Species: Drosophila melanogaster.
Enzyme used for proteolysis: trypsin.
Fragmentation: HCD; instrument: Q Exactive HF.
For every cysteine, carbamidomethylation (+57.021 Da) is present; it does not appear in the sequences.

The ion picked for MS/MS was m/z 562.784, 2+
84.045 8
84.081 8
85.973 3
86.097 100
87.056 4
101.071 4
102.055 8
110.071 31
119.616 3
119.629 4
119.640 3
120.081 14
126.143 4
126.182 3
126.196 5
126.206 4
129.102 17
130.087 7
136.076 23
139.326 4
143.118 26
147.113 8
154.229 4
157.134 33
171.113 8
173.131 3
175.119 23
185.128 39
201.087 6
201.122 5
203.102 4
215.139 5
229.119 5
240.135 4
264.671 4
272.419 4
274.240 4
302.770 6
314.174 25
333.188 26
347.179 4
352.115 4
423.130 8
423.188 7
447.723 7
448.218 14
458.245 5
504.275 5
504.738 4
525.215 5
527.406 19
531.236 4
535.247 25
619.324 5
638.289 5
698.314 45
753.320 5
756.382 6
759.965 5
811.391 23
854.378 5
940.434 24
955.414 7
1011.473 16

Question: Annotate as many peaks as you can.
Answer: 175.12 (y1), 333.19 (y3), 448.22 (y4), 535.25 (y5), 698.31 (y6), 811.39 (y7), 940.43 (y8), 1011.47 (y9), 185.13 (b2), 314.17 (b3), 157.13 (a2), 201.09 (internal AE), 84.05 (imm(E-H2O)), 86.10 (imm(L/I)), 102.06 (imm(E)), 136.08 (imm(Y))

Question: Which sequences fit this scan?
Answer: IAELYSDGTR
Match probability: 99%
Runners-up: none close

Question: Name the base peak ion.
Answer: The annotation at m/z 86.097 is imm(L/I), which stands for the immonium ion of leucine or isoleucine.

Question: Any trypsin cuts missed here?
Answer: Zero missed sites.

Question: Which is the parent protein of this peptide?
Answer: Transferrin 2 (Tsf2, Q9VTZ5), residues 318 to 327.